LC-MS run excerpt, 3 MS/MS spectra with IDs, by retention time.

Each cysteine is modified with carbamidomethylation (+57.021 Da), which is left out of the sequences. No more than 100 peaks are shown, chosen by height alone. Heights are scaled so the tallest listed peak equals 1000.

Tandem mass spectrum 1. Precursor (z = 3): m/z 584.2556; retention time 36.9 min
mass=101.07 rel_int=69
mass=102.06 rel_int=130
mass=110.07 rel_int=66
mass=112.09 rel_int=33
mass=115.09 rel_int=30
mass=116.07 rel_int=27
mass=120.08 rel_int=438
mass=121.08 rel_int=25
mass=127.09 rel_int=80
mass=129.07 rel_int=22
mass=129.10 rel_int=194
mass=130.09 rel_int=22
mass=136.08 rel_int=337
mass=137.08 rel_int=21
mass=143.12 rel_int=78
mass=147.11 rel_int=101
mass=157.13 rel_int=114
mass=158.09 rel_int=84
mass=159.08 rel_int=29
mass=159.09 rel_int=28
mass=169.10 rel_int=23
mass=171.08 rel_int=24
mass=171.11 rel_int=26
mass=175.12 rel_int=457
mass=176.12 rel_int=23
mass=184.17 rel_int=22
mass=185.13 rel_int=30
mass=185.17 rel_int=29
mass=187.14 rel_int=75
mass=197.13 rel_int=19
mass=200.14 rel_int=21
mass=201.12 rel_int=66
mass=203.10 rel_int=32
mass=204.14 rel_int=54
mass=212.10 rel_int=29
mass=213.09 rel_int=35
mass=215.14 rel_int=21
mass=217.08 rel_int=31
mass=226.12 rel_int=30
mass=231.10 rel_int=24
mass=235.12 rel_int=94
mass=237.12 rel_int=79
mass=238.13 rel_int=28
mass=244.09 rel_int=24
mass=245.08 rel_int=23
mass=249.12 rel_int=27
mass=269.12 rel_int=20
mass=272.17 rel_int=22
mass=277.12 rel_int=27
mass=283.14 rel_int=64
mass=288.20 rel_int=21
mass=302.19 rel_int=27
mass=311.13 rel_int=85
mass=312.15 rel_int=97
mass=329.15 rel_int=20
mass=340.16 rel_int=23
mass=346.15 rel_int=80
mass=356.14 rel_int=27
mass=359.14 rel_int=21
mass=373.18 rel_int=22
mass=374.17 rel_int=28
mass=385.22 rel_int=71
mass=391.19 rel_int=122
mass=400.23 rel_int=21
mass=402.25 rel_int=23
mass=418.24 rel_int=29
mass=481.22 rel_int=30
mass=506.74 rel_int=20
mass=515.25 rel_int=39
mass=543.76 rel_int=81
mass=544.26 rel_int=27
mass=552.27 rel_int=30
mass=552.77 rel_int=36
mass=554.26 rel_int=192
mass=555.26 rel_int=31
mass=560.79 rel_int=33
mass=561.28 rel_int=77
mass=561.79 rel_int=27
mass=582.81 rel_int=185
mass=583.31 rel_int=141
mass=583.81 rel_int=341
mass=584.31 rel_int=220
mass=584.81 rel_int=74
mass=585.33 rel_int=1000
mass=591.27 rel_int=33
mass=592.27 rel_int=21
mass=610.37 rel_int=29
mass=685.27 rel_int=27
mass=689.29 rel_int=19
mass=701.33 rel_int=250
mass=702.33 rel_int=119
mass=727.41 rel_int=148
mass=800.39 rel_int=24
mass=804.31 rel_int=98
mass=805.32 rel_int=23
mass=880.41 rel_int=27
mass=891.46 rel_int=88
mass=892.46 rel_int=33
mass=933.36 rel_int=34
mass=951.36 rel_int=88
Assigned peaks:
y1 175.12
y3 391.19
y4 554.26
y5 701.33
y6 800.39
b2 235.12
b8 951.36
y1-NH3 158.09
y3-H2O 373.18
y3-NH3 374.17
y4-NH3^2 269.12
b3-H2O 346.15
b6-H2O 689.29
b7-H2O 804.31
b8-H2O 933.36
int. SE 217.08
int. DE 245.08
int. PEE 356.14
int. PEEVDD 685.27
imm. E 102.06
imm. H 110.07
imm. R-NH3 112.09
imm. F 120.08
imm. Y 136.08
imm. F isotope 121.08
imm. Y isotope 137.08
y1 isotope 176.12
y4 isotope 555.26
y5 isotope 702.33
b7-H2O isotope 805.32
Best hit: HPEEVDDEVFYSER
ID confidence: 0.99

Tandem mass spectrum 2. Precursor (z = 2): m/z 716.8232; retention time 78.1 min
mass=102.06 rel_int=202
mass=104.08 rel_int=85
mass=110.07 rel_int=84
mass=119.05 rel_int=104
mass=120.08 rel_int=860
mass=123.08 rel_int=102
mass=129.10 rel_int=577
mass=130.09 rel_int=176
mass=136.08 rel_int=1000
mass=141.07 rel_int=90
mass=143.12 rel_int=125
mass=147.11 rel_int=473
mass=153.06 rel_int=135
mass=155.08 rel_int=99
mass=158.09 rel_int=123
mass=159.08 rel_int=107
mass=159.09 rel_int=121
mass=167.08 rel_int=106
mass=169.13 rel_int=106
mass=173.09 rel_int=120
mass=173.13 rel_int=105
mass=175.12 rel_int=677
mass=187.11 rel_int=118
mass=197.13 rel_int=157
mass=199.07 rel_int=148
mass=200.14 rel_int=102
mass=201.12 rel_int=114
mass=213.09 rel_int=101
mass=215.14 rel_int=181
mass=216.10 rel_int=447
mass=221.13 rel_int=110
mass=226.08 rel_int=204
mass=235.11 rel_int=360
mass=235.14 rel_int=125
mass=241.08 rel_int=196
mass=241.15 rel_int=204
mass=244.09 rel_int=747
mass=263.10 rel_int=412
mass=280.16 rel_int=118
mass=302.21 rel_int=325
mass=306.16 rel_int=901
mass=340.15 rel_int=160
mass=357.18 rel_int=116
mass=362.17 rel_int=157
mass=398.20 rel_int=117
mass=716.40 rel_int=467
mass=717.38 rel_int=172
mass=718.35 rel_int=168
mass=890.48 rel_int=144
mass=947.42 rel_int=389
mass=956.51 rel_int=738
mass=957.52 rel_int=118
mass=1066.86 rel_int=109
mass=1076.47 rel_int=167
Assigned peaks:
y1 175.12
y2 306.16
y7 947.42
y8 1076.47
b2 244.09
b3 357.18
y1-NH3 158.09
b2-H2O 226.08
b3-NH3 340.15
a2 216.10
imm. E 102.06
imm. Y 136.08
Best hit: NELESYIYDMR
ID confidence: 0.98

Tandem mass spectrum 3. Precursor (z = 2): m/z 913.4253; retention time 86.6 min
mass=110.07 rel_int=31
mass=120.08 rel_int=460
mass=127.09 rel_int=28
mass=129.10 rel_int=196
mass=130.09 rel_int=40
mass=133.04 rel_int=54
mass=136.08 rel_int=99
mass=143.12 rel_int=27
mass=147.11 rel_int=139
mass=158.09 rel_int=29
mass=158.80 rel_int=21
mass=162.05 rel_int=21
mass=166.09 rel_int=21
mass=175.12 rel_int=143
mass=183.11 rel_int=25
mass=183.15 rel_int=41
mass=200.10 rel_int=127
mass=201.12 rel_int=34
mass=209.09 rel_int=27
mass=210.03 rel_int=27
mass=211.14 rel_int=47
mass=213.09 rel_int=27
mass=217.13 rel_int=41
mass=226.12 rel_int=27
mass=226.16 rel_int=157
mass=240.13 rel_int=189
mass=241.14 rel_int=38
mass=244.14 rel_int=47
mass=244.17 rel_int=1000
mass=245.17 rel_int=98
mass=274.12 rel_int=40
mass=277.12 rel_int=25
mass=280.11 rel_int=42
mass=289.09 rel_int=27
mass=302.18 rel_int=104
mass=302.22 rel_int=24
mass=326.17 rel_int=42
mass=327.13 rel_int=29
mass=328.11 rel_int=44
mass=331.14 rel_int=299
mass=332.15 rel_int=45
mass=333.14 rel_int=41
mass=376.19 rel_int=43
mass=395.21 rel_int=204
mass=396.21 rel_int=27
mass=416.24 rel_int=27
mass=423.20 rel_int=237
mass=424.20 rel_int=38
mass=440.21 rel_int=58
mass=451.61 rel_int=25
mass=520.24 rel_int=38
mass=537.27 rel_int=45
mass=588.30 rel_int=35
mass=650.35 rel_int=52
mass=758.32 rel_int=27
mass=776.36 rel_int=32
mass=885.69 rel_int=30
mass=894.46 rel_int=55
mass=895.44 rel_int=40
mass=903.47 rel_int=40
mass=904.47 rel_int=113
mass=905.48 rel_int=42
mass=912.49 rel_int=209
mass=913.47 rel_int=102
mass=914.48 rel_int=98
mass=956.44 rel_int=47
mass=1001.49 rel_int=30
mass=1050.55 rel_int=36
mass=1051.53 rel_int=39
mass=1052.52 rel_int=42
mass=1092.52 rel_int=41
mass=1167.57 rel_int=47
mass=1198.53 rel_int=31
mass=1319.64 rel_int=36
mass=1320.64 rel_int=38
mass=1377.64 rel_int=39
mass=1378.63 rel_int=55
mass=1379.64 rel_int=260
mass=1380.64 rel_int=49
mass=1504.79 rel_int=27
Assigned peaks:
y1 147.11
y2 244.17
y5 588.30
y9 1092.52
y12 1319.64
b2 200.10
y1-H2O 129.10
y1-NH3 130.09
y2-H2O 226.16
int. LFD 376.19
imm. F 120.08
imm. C(cam) 133.04
y2 isotope 245.17
y12 isotope 1320.64
Best hit: AQCFGGLFDEISQEPK
ID confidence: 0.90

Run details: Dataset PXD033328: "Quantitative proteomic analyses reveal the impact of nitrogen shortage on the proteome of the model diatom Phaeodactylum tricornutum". The sample originates from Phaeodactylum tricornutum. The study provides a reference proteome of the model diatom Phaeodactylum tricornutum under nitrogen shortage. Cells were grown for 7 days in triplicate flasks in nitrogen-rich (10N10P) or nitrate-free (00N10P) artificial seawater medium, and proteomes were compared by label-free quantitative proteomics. Digestion of the proteins employed trypsin. Tandem mass spectra were obtained on Q Exactive HF by means of HCD fragmentation.